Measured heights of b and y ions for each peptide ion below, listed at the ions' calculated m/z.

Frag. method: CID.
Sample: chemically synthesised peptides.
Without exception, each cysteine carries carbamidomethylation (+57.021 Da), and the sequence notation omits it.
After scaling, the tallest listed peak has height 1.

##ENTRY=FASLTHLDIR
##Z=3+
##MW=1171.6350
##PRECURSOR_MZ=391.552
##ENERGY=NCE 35
# mass	INTENSITY	annotation
175.119	0.01	y1
202.119	0.01	y3(2+)
219.113	0.22	b2
258.661	0.01	y4(2+)
288.203	0.31	y2
306.145	0.02	b3
327.190	0.02	y5(2+)
329.171	0.01	b6(2+)
377.714	0.07	y6(2+)
385.713	0.24	b7(2+)
403.230	0.01	y3
419.229	0.01	b4
434.256	0.08	y7(2+)
443.227	0.06	b8(2+)
477.772	1.00	y8(2+)
499.769	0.01	b9(2+)
513.291	0.33	y9(2+)
516.314	0.03	y4
520.277	0.01	b5
653.373	0.01	y5
657.336	0.01	b6
754.421	0.01	y6
770.420	0.01	b7
867.505	0.01	y7
END

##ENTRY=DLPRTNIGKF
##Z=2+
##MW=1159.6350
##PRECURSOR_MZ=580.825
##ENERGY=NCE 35
# mass	INTENSITY	annotation
166.086	0.01	y1
229.118	0.04	b2
292.164	0.01	b5(2+)
294.181	0.06	y2
326.171	0.01	b3
340.192	0.01	y6(2+)
349.185	0.01	b6(2+)
351.203	0.08	y3
405.727	0.01	b7(2+)
418.243	0.01	y7(2+)
434.238	0.01	b8(2+)
464.287	0.03	y4
466.769	0.63	y8(2+)
482.272	0.04	b4
498.285	0.11	b9(2+)
523.311	1.00	y9(2+)
583.320	0.01	b5
679.377	0.03	y6
697.363	0.09	b6
810.447	0.45	b7
835.478	0.02	y7
867.468	0.56	b8
932.531	0.20	y8
995.563	0.10	b9
1045.615	0.01	y9
END

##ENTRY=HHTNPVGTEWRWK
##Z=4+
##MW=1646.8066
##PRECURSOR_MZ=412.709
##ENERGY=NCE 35
# mass	INTENSITY	annotation
126.062	0.01	b3(3+)
138.066	0.01	b2(2+)
147.113	0.01	y1
167.100	0.01	y2(2+)
188.590	0.01	b3(2+)
196.428	0.01	b5(3+)
225.796	0.01	y4(3+)
229.450	0.01	b6(3+)
245.611	0.25	b4(2+)
248.458	0.01	b7(3+)
275.125	0.08	b2
282.140	0.01	b8(3+)
294.138	0.25	b5(2+)
302.492	0.01	y6(3+)
321.500	0.01	y7(3+)
325.154	0.01	b9(3+)
333.192	0.01	y2
338.190	0.25	y4(2+)
343.672	0.09	b6(2+)
372.183	0.02	b7(2+)
376.173	0.02	b3
386.873	1.00	y9(3+)
387.181	1.00	b10(3+)
402.711	0.02	y5(2+)
422.707	0.01	b8(2+)
424.888	0.02	y10(3+)
439.215	0.01	b11(3+)
453.235	0.04	y6(2+)
458.570	0.04	y11(3+)
481.746	0.82	y7(2+)
487.228	0.10	b9(2+)
489.293	0.12	y3
490.216	0.31	b4
501.241	0.09	b12(3+)
504.257	0.01	y12(3+)
531.280	0.16	y8(2+)
579.806	0.84	y9(2+)
580.268	0.84	b10(2+)
587.268	0.01	b5
636.828	0.01	y10(2+)
658.318	0.01	b11(2+)
675.373	0.01	y4
686.337	0.01	b6
687.352	0.01	y11(2+)
743.358	0.01	b7
755.881	0.01	y12(2+)
804.415	0.01	y5
962.484	0.01	y7
END

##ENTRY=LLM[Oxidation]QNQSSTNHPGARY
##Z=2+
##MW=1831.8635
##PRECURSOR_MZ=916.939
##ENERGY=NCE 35
# mass	INTENSITY	annotation
338.182	0.02	y2
374.211	0.01	b3
409.219	0.02	y3
458.225	0.01	y8(2+)
466.241	0.04	y4
502.269	0.01	b4
545.257	0.01	y10(2+)
563.294	1.00	y5
609.286	0.01	y11(2+)
616.312	0.02	b5
666.308	0.02	y12(2+)
684.322	0.01	b12(2+)
700.353	0.17	y6
730.337	0.04	y13(2+)
744.371	0.03	b6
748.352	0.01	b14(2+)
803.855	0.26	y14(2+)
814.395	0.09	y7
826.402	0.14	b15(2+)
831.403	0.02	b7
860.397	0.05	y15(2+)
1002.475	0.09	y9
1019.483	0.01	b9
1089.507	0.13	y10
1133.526	0.04	b10
1217.566	0.07	y11
1270.584	0.44	b11
1331.609	0.06	y12
1367.637	0.02	b12
1424.659	0.01	b13
1459.667	0.03	y13
1495.696	0.01	b14
1606.703	0.01	y14
END

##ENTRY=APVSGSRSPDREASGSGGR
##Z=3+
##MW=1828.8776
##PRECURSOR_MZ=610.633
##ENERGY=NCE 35
# mass	INTENSITY	annotation
175.119	0.01	y1
232.140	0.01	y2
268.166	0.02	b3
289.162	0.01	y3
296.146	0.01	y7(2+)
328.180	0.01	b7(2+)
355.198	0.01	b4
360.667	0.01	y8(2+)
376.194	0.01	y4
412.219	0.01	b5
433.215	0.04	y5
438.718	1.00	y9(2+)
477.736	0.01	b10(2+)
496.231	0.02	y10(2+)
499.251	0.01	b6
520.247	0.08	y6
544.758	0.07	y11(2+)
555.786	0.16	b11(2+)
588.274	0.16	y12(2+)
591.284	0.14	y7
620.307	0.05	b12(2+)
655.352	0.06	b7
666.324	0.01	y13(2+)
699.342	0.02	b14(2+)
709.840	0.01	y14(2+)
720.327	0.17	y8
727.853	0.02	b15(2+)
738.351	0.01	y15(2+)
742.384	0.04	b8
771.369	0.03	b16(2+)
781.867	0.05	y16(2+)
799.880	0.03	b17(2+)
828.390	0.19	b18(2+)
831.401	0.03	y17(2+)
876.428	0.01	y9
879.927	0.01	y18(2+)
954.464	0.39	b10
991.455	0.01	y10
1088.508	0.01	y11
1110.565	0.01	b11
1175.540	0.01	y12
1310.645	0.01	b13
1331.641	0.01	y13
END

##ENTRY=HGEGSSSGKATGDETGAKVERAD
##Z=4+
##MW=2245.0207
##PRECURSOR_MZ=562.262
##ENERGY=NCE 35
# mass	INTENSITY	annotation
181.095	0.01	y3(2+)
191.079	0.01	b4(2+)
195.088	0.05	b2
205.082	0.01	y2
234.596	0.01	b5(2+)
239.801	0.01	y6(3+)
278.112	0.01	b6(2+)
295.151	0.02	y5(2+)
316.170	0.01	y9(3+)
321.628	0.01	b7(2+)
324.130	0.04	b3
350.138	0.01	b8(2+)
359.184	0.08	y10(3+)
359.198	0.08	y6(2+)
361.183	0.06	y3
381.152	0.02	b4
391.171	0.01	b13(3+)
394.717	0.04	y7(2+)
414.186	0.01	b9(2+)
416.534	0.02	y12(3+)
423.227	0.08	y8(2+)
434.185	0.01	b14(3+)
449.704	0.13	b10(2+)
450.216	0.07	y13(3+)
467.867	0.08	b15(3+)
468.184	0.08	b5
473.751	0.84	y9(2+)
473.895	0.84	y14(3+)
486.875	0.02	b16(3+)
490.226	0.17	y4
500.228	0.04	b11(2+)
510.554	0.03	b17(3+)
516.594	0.09	y15(3+)
535.601	0.06	y16(3+)
538.273	0.28	y10(2+)
553.252	0.22	b18(3+)
555.216	0.05	b6
586.252	0.22	b13(2+)
586.275	0.22	b19(3+)
589.294	0.38	y5
593.622	0.03	y18(3+)
595.786	0.02	y11(2+)
622.633	0.03	y19(3+)
624.297	0.36	y12(2+)
629.289	0.02	b20(3+)
642.248	0.35	b7
650.774	0.21	b14(2+)
674.821	0.35	y13(2+)
681.323	0.09	b21(3+)
684.654	0.07	y21(3+)
699.269	0.18	b8
701.297	0.07	b15(2+)
703.661	1.00	y22(3+)
705.002	0.06	b22(3+)
710.339	0.56	y14(2+)
717.389	0.17	y6
729.808	0.06	b16(2+)
765.327	0.08	b17(2+)
774.387	0.07	y15(2+)
788.426	0.03	y7
802.897	0.07	y16(2+)
827.364	0.05	b9
829.374	0.04	b18(2+)
845.448	0.08	y8
846.413	0.05	y17(2+)
898.401	0.01	b10
933.445	0.01	y19(2+)
946.495	0.03	y9
961.956	0.01	y20(2+)
999.449	0.01	b11
1021.480	0.01	b21(2+)
1026.477	0.01	y21(2+)
1056.470	0.01	b12
1075.538	0.01	y10
1171.497	0.01	b13
1190.565	0.01	y11
1247.586	0.01	y12
1300.540	0.01	b14
1348.634	0.01	y13
1419.671	0.01	y14
END

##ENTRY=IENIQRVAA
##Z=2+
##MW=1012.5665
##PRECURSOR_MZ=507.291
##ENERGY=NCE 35
# mass	INTENSITY	annotation
161.092	0.07	y2
243.134	0.13	b2
260.160	0.01	y3
329.206	0.01	y6(2+)
357.177	0.08	b3
377.714	0.10	b6(2+)
386.227	0.02	y7(2+)
416.262	0.12	y4
427.248	0.33	b7(2+)
450.749	0.05	y8(2+)
462.767	1.00	b8(2+)
470.261	0.10	b4
544.320	0.16	y5
598.320	0.04	b5
657.404	0.05	y6
754.421	0.08	b6
771.447	0.28	y7
853.489	0.27	b7
900.490	0.03	y8
924.526	0.02	b8
END

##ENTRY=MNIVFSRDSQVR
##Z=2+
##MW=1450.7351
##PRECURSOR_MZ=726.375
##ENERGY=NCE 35
# mass	INTENSITY	annotation
246.091	0.13	b2
274.187	0.01	y2
359.175	0.14	b3
402.246	0.03	y3
424.223	0.02	y7(2+)
458.243	0.03	b4
482.239	0.03	b8(2+)
489.278	0.93	y4
497.757	0.02	y8(2+)
525.755	0.03	b9(2+)
547.291	0.01	y9(2+)
589.785	0.01	b10(2+)
604.305	0.17	y5
605.312	0.08	b5
639.319	0.01	b11(2+)
660.855	0.04	y11(2+)
692.344	0.03	b6
760.406	0.01	y6
847.438	0.02	y7
848.445	0.08	b7
963.472	1.00	b8
994.506	0.01	y8
1050.504	0.02	b9
1093.575	0.01	y9
1178.562	0.06	b10
1206.659	0.01	y10
1277.631	0.18	b11
END

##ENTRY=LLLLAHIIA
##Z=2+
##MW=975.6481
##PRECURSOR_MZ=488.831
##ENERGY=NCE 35
# mass	INTENSITY	annotation
203.139	0.06	y2
227.145	0.48	y4(2+)
227.175	0.48	b2
316.223	0.02	y3
319.205	0.01	y6(2+)
331.223	0.01	b6(2+)
340.259	0.18	b3
375.747	0.10	y7(2+)
387.765	0.14	b7(2+)
432.289	0.03	y8(2+)
444.307	0.98	b8(2+)
453.282	0.27	y4
453.344	0.27	b4
524.319	0.34	y5
524.381	0.34	b5
637.403	0.35	y6
661.440	0.07	b6
750.487	1.00	y7
774.524	0.49	b7
863.571	0.03	y8
887.608	0.14	b8
END